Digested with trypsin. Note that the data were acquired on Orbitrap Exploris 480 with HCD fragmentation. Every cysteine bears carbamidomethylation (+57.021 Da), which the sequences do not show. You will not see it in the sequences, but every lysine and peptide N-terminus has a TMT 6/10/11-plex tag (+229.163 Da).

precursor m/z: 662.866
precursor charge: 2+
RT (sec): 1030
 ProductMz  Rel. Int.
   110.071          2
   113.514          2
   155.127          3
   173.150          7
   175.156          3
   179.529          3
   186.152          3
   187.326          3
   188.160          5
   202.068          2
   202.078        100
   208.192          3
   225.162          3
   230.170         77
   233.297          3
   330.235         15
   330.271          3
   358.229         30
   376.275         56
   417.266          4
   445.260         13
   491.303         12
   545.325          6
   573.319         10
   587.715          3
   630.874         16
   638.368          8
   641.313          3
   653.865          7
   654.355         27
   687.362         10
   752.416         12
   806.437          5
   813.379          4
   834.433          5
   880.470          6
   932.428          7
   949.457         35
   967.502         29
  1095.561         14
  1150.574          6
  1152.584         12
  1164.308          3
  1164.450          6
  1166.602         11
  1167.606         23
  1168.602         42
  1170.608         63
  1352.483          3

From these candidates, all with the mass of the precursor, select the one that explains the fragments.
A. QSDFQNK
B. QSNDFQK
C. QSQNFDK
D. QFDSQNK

Answer C: QSQNFDK. Matched b and y fragment ions: 6 for A, 6 for B, 12 for C and 4 for D.

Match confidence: 99%
Ions assigned: whole tag (230.170), a1 (330.235), b1 (358.229), y1 (376.275), a2 (417.266), b2 (445.260), y2 (491.303), a3 (545.325), b3 (573.319), y3 (638.368), precursor-H2O²⁺ (653.865), precursor-NH3²⁺ (654.355), b4 (687.362), y4 (752.416), a5 (806.437), b5 (834.433), y5 (880.470), b6-NH3 (932.428), b6 (949.457), y6 (967.502)